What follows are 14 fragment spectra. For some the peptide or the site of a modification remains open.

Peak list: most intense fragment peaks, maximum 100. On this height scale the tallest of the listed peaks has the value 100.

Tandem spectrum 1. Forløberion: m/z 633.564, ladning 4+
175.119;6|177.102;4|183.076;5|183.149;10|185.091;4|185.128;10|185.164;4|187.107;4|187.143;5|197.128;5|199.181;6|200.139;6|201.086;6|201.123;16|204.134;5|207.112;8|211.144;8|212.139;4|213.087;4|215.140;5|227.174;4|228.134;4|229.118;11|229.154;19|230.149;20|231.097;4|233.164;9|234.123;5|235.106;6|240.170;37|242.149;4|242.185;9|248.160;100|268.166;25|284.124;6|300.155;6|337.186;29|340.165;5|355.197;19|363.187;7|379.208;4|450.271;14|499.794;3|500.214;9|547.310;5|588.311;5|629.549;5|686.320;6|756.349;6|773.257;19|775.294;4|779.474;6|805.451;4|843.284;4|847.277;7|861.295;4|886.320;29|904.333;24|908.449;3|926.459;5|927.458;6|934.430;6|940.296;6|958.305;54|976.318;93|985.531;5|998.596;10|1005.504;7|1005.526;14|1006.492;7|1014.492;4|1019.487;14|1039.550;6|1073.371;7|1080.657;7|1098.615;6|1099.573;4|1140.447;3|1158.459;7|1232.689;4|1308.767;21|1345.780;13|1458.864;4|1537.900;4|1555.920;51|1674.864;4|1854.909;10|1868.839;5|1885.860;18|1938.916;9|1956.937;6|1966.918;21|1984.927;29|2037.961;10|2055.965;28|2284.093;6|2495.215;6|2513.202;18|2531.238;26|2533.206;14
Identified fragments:
183.076: b2-H2O
183.149: int PI-CO
185.091: int DP-CO
185.128: int AL
197.128: int PV
199.181: int IL-CO
201.086: b2
201.123: int LD-CO
207.112: int SF-CO
211.144: int PI
213.087: int DP
227.174: int IL
229.118: int LD
230.149: y2-H2O
235.106: int SF
242.149: int AVA
248.160: y2
268.166: int PVA
284.124: b3-H2O
300.155: int ALD
363.187: y3
547.310: y5
843.284: b8-H2O
861.295: b8
934.430: b17-H2O²⁺
958.305: b9-H2O
976.318: b9
1019.487: b19-H2O²⁺
1073.371: b10
1232.689: y11
1345.780: y12
1458.864: y13
1537.900: y14-H2O
1555.920: y14
1868.839: b17-NH3
1885.860: b17
1956.937: a18
1966.918: b18-H2O
1984.927: b18
2037.961: b19-H2O
2055.965: b19
2284.093: b21
2531.238: prec
Sequence: EATESFASDPILYRPVAVALDTK with a calcium ion in place of two protons (+37.947 Da); the site is not settled
Estimated confidence: probable
Other possibilities: -
Protein: Pyruvate kinase PKM (Pkm, P52480) | Precursor neutral mass: 2530.227 Da

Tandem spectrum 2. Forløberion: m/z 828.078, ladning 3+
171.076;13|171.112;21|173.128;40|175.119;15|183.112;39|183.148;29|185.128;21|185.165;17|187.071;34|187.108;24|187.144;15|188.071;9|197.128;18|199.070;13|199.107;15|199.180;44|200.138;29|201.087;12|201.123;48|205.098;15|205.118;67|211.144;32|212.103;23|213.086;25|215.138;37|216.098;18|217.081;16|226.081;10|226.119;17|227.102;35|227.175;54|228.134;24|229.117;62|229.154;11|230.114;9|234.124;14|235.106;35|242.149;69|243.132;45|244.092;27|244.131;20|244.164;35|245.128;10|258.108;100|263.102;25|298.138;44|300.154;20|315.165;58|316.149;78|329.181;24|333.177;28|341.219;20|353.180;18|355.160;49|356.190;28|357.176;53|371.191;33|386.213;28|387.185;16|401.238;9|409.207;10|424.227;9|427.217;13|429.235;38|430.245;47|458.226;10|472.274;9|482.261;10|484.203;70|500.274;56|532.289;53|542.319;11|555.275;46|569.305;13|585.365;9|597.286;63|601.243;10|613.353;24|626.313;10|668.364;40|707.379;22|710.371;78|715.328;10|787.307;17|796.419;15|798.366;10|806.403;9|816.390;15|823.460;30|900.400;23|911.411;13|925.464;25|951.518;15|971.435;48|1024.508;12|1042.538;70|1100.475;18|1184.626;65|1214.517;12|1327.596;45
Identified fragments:
187.071: b2
187.108: y2-H2O
205.118: y2
230.114: a3
258.108: b3
300.154: int EAV
315.165: y3-H2O
316.149: y3-NH3
329.181: a4
333.177: y3
353.180: int QEI-H2O
355.160: int PEQ
357.176: b4
371.191: int QEI
429.235: y4-NH3
484.203: int PEQE
542.319: y5-NH3
597.286: int PEQEI
601.243: b6
710.371: int PEQEIL
787.307: b8
900.400: b9
971.435: b10
1100.475: b11
1214.517: b12
1327.596: b13
Sequence: GEAVDEGEIAENLPEQEILIQSV
Estimated confidence: secure
Other possibilities: -
Modifications: none | Protein: Cytoplasmic dynein 1 heavy chain 1 (Dync1h1, Q9JHU4) | Precursor neutral mass: 2481.212 Da | Termini: one end was not made by the enzyme

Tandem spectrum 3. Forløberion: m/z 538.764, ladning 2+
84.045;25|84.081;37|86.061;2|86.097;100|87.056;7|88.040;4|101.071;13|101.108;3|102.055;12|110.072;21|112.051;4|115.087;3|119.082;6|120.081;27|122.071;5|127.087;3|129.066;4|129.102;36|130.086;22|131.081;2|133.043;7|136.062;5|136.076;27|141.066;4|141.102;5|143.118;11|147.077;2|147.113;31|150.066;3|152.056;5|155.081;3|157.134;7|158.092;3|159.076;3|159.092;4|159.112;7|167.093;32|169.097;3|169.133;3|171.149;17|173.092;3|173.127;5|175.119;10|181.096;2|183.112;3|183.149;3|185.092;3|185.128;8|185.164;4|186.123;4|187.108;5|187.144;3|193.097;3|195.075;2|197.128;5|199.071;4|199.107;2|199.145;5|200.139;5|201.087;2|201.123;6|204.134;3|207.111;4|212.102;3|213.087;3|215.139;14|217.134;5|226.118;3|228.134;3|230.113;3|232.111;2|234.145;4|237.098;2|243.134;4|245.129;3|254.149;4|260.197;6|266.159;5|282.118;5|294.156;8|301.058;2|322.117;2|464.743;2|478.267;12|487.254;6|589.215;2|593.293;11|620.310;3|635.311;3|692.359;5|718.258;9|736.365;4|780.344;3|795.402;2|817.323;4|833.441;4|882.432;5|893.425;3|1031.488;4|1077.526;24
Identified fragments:
84.045: Imm-E-H2O
84.081: Imm-K-NH3
86.097: Imm-L/I
101.108: Imm-K
102.055: Imm-E
110.072: Imm-H
120.081: Imm-F
129.102: y1-H2O
130.086: y1-NH3
133.043: Imm-C(cam)
147.113: y1
167.093: a1
260.197: y2
282.118: b2
589.215: b4
718.258: b5
795.402: y6
817.323: b6
882.432: y7
Sequence: (+57.02)-HSFC(+57.02)EVLK
Estimated confidence: uncertain
Other possibilities: H(+57.02)SFC(+57.02)EVLK [outside chance]
Precursor neutral mass: 1075.513 Da

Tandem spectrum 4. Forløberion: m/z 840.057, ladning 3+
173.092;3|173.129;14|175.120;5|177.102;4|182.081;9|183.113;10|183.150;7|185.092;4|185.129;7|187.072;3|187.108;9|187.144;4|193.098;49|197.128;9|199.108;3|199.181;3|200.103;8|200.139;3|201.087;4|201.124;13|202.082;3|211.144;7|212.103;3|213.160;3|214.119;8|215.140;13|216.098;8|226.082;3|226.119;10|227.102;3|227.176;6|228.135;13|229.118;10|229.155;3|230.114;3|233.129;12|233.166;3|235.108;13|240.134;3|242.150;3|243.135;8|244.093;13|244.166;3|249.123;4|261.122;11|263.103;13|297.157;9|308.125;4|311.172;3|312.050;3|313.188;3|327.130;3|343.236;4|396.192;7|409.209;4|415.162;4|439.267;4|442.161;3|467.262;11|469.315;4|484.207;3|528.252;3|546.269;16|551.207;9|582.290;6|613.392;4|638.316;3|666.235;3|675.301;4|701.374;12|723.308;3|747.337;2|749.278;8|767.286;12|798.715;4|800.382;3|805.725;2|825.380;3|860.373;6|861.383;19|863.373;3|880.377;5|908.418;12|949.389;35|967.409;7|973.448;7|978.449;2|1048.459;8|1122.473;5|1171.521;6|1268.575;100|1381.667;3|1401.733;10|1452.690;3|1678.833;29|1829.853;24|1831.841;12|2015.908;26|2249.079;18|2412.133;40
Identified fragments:
193.098: a1
308.125: b2
409.209: y3
528.252: y4-H2O
546.269: y4
551.207: b4
666.235: b5
675.301: y5
749.278: b6-H2O
767.286: b6
860.373: int PYFWEH
861.383: y6
880.377: b7
949.389: b8-H2O
967.409: b8
1048.459: b9-H2O
1171.521: y8
1268.575: y9
1381.667: y10
1452.690: y11
Sequence: (+57.02)-YSNEDTLSVALPYFWEHFDK
Estimated confidence: favoured
Other possibilities: -
Precursor neutral mass: 2517.149 Da

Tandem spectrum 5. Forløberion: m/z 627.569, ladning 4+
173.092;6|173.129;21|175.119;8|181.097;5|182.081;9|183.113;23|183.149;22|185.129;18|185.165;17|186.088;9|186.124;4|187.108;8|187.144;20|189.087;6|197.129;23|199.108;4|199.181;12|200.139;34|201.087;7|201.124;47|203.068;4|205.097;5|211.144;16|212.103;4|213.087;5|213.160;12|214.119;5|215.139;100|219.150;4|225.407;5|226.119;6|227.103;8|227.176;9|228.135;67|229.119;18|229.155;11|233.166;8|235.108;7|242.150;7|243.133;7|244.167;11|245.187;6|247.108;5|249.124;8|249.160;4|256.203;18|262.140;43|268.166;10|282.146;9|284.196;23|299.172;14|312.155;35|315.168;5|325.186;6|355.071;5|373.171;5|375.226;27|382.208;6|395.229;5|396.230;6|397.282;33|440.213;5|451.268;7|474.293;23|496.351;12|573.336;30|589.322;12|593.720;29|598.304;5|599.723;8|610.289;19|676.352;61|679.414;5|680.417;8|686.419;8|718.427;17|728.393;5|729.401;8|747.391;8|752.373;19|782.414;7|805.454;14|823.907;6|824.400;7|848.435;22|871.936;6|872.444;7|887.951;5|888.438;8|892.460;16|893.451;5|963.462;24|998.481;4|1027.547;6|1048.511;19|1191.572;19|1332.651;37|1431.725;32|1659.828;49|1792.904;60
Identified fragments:
200.139: a3
228.135: b3
242.150: int VAA
262.140: y2
268.166: int PAV
284.196: int AIV
299.172: b4
373.171: int ASDV
375.226: y3
397.282: int AIVL
474.293: y4
589.322: y5
676.352: y6
747.391: y7
848.435: y8
963.462: y9
1048.511: y20²⁺
1332.651: b14
1431.725: b15
1659.828: b17
Sequence: GVAALTSDPAVQAIVLDTASDVLDK with a calcium ion in place of two protons (+37.947 Da); the site is not settled
Estimated confidence: probable
Other possibilities: -
Protein: Talin-1 (Tln1, P26039) | Precursor neutral mass: 2506.247 Da

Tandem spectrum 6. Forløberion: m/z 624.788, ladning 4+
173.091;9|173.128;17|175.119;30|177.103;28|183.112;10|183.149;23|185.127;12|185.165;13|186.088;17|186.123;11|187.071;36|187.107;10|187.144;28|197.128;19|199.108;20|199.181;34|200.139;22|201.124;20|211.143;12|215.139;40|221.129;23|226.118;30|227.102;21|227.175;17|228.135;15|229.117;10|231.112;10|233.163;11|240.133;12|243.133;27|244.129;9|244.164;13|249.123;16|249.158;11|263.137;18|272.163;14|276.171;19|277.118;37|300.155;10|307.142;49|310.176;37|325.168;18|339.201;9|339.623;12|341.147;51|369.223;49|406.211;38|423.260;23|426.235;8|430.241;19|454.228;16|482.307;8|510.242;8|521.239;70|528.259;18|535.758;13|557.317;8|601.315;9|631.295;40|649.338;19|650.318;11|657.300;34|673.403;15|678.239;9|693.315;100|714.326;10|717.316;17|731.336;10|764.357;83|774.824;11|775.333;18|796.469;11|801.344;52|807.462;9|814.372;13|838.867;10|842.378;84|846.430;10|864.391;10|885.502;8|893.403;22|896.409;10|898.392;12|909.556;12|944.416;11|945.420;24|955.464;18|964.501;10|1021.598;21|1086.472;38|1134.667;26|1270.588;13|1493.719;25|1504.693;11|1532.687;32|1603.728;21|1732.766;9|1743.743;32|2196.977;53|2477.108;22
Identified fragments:
187.071: b2
272.163: a3
300.155: b3
307.142: y2
325.168: y5²⁺
341.147: int PEN
406.211: y3
454.228: int IPEN
521.239: y4
649.338: y5
764.357: y6
775.333: y13²⁺
893.403: y7
1504.693: a14
1532.687: b14
1603.728: b15
1732.766: b16
1743.743: y15
2196.977: y19
Sequence: DAIPENLPPLTADFAEDKDVC(+57.02)K plus a calcium ion in place of two protons (+37.947 Da), site not determined
Estimated confidence: probable
Other possibilities: -
Protein: Albumin (ALB, P02769) | Precursor neutral mass: 2495.123 Da

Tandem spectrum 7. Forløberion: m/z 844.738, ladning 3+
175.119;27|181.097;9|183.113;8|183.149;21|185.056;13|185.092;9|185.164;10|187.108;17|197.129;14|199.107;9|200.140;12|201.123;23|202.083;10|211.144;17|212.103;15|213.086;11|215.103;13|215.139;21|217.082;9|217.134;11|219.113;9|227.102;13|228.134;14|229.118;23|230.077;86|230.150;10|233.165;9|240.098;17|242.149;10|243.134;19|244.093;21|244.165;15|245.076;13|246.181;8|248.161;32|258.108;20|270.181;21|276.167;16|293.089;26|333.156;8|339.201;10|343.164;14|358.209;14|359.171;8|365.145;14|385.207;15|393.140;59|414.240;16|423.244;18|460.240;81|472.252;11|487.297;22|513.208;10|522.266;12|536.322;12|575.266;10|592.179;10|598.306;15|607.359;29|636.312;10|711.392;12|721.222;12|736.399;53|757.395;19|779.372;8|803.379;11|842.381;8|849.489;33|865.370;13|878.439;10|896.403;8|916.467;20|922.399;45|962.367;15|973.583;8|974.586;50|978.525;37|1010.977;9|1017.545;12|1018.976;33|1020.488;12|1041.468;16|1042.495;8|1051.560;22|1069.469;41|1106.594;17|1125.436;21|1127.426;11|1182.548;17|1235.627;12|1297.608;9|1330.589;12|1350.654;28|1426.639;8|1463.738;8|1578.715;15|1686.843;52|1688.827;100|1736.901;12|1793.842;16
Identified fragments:
175.119: y1
212.103: b3²⁺
276.167: y2
522.266: b4
536.322: y4
607.359: y5
636.312: b5
736.399: y6
849.489: y7
865.370: b7
922.399: b8
978.525: y8
1069.469: b9
1106.594: y9
1182.548: b10
1235.627: y10
1350.654: y11
1426.639: b12
1463.738: y12
Sequence: LH(+57.02)DVNNDGFLDEQELEALFTR
Estimated confidence: outside chance
Other possibilities: (+57.02)-LHDVNNDGFLDEQELEALFTR [outside chance]; LHD(+57.02)VNNDGFLDEQELEALFTR [outside chance]
Precursor neutral mass: 2531.192 Da

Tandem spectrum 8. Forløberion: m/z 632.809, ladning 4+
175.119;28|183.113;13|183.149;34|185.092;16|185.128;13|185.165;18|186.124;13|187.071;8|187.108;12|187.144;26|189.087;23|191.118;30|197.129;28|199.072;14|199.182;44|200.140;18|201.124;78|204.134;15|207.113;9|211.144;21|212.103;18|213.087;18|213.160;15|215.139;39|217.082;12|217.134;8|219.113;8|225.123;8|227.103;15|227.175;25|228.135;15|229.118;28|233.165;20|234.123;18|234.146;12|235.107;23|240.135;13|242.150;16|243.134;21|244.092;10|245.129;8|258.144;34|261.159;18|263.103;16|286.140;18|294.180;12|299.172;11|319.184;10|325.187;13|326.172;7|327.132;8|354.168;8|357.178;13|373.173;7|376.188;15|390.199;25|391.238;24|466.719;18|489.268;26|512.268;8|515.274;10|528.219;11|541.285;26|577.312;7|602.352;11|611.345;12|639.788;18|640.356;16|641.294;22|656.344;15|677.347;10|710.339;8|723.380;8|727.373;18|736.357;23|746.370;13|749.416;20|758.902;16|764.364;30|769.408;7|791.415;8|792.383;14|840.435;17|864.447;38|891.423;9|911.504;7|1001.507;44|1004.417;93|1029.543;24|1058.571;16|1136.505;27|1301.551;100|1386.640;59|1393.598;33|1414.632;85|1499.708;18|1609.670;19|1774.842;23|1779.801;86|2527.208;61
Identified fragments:
234.123: a2
258.144: y2-H2O
373.173: y3-NH3
376.188: int DFL
390.199: y3
489.268: y4
528.219: b4
602.352: y5
749.416: y6
764.364: b13²⁺
864.447: y7
1001.507: y8
1004.417: b8
1301.551: b11
1386.640: a12
1414.632: b12
1774.842: y15
1779.801: b15
Sequence: NFEHLIPDAPELIHDFLVNEK plus a calcium ion in place of two protons (+37.947 Da), site not determined
Estimated confidence: probable
Other possibilities: -
Protein: Coatomer subunit beta (Copb1, Q9JIF7) | Precursor neutral mass: 2527.207 Da

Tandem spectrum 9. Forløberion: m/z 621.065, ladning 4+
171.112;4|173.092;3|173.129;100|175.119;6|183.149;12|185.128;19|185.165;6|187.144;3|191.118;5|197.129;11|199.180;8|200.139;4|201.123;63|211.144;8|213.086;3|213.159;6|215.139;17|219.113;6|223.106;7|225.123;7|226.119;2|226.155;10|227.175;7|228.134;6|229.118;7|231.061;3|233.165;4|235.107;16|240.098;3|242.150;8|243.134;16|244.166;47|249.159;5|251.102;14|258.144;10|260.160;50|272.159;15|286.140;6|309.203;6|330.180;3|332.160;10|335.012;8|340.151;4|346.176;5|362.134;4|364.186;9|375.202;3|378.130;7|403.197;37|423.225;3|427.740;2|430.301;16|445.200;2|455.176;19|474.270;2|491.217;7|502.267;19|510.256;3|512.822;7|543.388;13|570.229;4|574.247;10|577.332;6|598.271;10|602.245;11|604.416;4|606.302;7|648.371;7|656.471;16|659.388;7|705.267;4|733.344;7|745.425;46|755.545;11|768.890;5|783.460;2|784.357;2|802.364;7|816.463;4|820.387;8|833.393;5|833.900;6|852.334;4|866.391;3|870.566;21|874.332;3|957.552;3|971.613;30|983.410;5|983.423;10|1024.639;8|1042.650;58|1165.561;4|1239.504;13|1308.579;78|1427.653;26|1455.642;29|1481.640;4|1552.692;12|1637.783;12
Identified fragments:
185.128: b2
226.155: y2-H2O
242.150: int AAV
244.166: y2
286.140: int AVD
332.160: int PAY
403.197: int APAY
474.270: b5
502.267: int PAYAV
577.332: y5
648.371: y6
745.425: y7
816.463: y8
983.410: b10
1308.579: b13
1427.653: a14
1455.642: b14
1552.692: b15
Sequence: IAAFADAAVDPIDFPLAPAYAVPK plus a calcium ion in place of two protons (+37.947 Da), site not determined
Estimated confidence: uncertain
Other possibilities: -
Precursor neutral mass: 2480.231 Da

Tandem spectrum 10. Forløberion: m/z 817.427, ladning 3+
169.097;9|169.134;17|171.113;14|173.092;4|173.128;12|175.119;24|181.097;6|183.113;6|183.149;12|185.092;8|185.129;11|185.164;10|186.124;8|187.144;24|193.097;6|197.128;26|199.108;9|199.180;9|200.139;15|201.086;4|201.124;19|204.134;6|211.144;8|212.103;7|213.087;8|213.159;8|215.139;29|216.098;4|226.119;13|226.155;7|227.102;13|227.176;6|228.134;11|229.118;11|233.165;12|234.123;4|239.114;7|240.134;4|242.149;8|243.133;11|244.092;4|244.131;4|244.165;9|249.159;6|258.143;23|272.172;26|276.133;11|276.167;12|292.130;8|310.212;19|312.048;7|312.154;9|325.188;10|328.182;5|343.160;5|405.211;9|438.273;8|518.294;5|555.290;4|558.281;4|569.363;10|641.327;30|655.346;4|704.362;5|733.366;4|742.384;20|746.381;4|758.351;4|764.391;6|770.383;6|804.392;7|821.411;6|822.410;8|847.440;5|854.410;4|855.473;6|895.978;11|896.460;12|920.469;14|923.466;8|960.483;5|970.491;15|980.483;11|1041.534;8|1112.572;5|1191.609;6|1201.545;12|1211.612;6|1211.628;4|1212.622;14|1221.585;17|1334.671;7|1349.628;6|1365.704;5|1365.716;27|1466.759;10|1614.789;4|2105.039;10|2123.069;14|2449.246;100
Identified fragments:
175.119: y1
187.144: a2
197.128: b2-H2O
215.139: b2
228.134: int GVA
242.149: int VAA
276.167: y2
310.212: b3-H2O
325.188: int PGVA
328.182: y5²⁺
405.211: y3
518.294: y4
655.346: y5
742.384: y6
822.410: y15-NH3²⁺
855.473: y7
970.491: y8
1041.534: y9
1112.572: y10
1211.628: y11
1365.716: y13
1466.759: y14
2105.039: y19-H2O
2123.069: y19
Sequence: LTLYDIAH(+57.02)TPGVAADLSHIETR
Estimated confidence: uncertain
Other possibilities: LTLYD(+57.02)IAHTPGVAADLSHIETR [outside chance]
Precursor neutral mass: 2449.259 Da

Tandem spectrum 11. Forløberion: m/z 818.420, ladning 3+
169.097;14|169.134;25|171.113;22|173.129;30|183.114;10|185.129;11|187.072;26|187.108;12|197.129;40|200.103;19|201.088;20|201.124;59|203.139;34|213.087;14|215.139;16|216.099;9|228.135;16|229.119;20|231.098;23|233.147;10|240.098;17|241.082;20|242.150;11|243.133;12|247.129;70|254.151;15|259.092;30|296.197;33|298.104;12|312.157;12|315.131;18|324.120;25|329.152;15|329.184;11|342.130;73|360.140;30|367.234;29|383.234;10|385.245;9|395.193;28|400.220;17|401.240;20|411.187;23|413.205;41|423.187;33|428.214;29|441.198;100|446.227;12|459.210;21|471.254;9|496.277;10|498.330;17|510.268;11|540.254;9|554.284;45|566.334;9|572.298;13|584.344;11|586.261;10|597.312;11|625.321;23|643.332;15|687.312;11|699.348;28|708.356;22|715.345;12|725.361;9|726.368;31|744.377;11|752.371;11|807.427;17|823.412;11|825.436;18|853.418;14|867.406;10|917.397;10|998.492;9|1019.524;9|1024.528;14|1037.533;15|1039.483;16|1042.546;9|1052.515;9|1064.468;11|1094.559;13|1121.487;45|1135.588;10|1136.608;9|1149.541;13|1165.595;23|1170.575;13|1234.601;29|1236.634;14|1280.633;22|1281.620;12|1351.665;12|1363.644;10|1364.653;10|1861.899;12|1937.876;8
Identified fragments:
229.119: y2-H2O
231.098: a2
241.082: b2-H2O
247.129: y2
259.092: b2
315.131: int QAD
329.184: int TVQ
342.130: b3-H2O
360.140: b3
385.245: int TVLA
400.220: int ATVQ
428.214: y4-H2O
441.198: b4-H2O
446.227: y4
459.210: b4
554.284: b5-H2O
572.298: b5
625.321: b6-H2O
643.332: b6
726.368: b7-H2O
744.377: b7
825.436: b8-H2O
998.492: y9
1024.528: b10-H2O
1042.546: b10
1052.515: y10-NH3
1170.575: y11
1280.633: y12-H2O
1281.620: y12-NH3
Sequence: EETVLATVQALQTASHLSQQADL
Estimated confidence: secure
Other possibilities: -
Modifications: none | Protein: Dolichyl-diphosphooligosaccharide--protein glycosyltransferase subunit 2 (Rpn2, Q9DBG6) | Precursor neutral mass: 2452.238 Da | Termini: one end was not made by the enzyme

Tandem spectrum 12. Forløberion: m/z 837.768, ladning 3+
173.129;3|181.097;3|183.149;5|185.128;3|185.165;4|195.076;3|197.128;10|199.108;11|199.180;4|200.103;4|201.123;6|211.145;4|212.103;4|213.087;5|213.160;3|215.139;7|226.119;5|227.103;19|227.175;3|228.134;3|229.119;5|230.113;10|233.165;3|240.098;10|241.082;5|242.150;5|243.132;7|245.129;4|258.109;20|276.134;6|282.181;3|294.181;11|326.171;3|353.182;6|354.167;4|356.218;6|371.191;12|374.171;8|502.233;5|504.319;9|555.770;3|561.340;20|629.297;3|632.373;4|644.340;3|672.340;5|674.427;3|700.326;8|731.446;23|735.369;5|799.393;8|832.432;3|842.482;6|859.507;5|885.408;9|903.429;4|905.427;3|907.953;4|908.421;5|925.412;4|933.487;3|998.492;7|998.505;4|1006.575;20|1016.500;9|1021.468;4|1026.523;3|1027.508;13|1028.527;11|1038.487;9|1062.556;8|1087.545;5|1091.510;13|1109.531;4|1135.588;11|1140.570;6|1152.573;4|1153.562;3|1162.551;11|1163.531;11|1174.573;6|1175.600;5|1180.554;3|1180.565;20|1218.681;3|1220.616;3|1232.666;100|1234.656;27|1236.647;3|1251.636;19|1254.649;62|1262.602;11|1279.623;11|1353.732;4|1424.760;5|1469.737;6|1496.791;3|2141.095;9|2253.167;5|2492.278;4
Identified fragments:
228.134: int GLG
230.113: a2
240.098: b2-H2O
241.082: b2-NH3
242.150: int AAV
258.109: b2
294.181: y2
353.182: b3-H2O
354.167: b3-NH3
371.191: b3
504.319: y4
561.340: y5
629.297: b5-NH3
674.427: y6
731.446: y7
842.482: y8-NH3
859.507: y8
885.408: b7-H2O
903.429: b7
933.487: y17²⁺
998.492: b8-H2O
1006.575: y9
1016.500: b8
1062.556: y19-NH3²⁺
1087.545: b9
1140.570: b10-H2O
1236.647: y11-H2O
1254.649: y11
1353.732: y12
1424.760: y13
2141.095: y19
Sequence: QEIFQEQLAAVPEFQGLGPLFK with a sodium ion in place of a proton (+21.982 Da) (unlocalised)
Estimated confidence: probable
Other possibilities: -
Protein: Coatomer subunit gamma-1 (Copg1, Q9QZE5) | Precursor neutral mass: 2510.282 Da

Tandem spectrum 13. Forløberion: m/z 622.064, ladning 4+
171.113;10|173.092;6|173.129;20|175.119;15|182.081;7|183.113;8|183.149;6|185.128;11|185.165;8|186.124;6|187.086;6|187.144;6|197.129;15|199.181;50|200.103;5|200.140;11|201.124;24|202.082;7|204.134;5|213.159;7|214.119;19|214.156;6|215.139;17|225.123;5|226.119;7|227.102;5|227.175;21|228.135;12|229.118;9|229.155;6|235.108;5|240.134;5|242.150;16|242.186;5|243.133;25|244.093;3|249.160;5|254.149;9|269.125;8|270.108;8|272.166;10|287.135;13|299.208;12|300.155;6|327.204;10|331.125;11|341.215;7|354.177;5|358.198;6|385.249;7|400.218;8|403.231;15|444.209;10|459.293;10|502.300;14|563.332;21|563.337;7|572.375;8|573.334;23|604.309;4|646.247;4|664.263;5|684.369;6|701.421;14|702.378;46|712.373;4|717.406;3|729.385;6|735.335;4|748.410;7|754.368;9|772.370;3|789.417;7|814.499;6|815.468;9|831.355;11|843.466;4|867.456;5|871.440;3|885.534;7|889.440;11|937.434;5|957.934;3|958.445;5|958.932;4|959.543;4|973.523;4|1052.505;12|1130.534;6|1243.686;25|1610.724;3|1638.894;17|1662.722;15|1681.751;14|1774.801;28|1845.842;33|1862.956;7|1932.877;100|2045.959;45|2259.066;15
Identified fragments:
175.119: y1
199.181: a2
214.119: int GGV
227.175: b2
228.135: int LGG
327.204: int LGGV
341.215: b4
563.332: y5
789.417: y7
831.355: y15²⁺
957.934: y18-H2O²⁺
1774.801: y16
1845.842: y17
1932.877: y18
2045.959: y19
2259.066: y22
Sequence: ILGGVISAISEAAAQYNPEPPPPR + a calcium ion in place of two protons (+37.947 Da) (site open)
Estimated confidence: uncertain
Other possibilities: -
Precursor neutral mass: 2484.227 Da

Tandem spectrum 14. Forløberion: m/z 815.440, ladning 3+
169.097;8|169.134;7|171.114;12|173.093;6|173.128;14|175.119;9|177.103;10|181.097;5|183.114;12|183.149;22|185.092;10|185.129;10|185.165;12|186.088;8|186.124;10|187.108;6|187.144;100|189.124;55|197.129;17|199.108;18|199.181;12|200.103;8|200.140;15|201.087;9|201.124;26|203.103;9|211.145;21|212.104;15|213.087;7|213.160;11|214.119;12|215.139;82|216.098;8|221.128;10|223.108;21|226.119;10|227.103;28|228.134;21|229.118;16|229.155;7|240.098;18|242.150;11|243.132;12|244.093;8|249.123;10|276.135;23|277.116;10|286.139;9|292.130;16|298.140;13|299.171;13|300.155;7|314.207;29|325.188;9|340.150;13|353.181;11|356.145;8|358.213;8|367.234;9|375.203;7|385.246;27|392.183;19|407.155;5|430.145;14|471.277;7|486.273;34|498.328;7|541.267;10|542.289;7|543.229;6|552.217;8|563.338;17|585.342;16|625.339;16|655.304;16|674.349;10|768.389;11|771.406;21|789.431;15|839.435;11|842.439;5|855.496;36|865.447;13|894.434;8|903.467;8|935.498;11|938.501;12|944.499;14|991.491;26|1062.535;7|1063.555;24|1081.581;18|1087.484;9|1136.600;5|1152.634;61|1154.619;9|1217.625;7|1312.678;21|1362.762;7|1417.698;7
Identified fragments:
171.114: y2-H2O
187.144: a2
189.124: y2
197.129: b2-H2O
215.139: b2
286.139: int VAD
298.140: int PEA
299.171: int AIN
314.207: b3
358.213: int PIF
367.234: b4-H2O
375.203: int FQV
385.246: b4
407.155: int ADYG
486.273: int PIFQ
498.328: b5
585.342: int PIFQV
625.339: b12²⁺
855.496: b8
1063.555: b20-NH3²⁺
1081.581: b10
1152.634: b11
1362.762: b13
Sequence: TIVAINKDPEAPIFQVADYGIVA
Estimated confidence: secure
Other possibilities: -
Modifications: none | Protein: Electron transfer flavoprotein subunit alpha, mitochondrial (Etfa, Q99LC5) | Precursor neutral mass: 2443.298 Da | Termini: one end was not made by the enzyme

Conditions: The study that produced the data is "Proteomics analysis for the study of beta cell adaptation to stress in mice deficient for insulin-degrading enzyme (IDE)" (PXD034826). The sample was sourced from Mus musculus. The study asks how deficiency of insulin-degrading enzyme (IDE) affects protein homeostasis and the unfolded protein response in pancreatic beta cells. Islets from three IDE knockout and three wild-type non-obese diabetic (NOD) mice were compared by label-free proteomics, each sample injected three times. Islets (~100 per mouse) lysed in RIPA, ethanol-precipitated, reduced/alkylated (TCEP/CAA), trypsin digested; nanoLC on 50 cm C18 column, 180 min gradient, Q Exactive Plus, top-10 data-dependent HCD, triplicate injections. The digest was prepared with trypsin. Charge deconvolution was applied to those fragments whose charge was readable.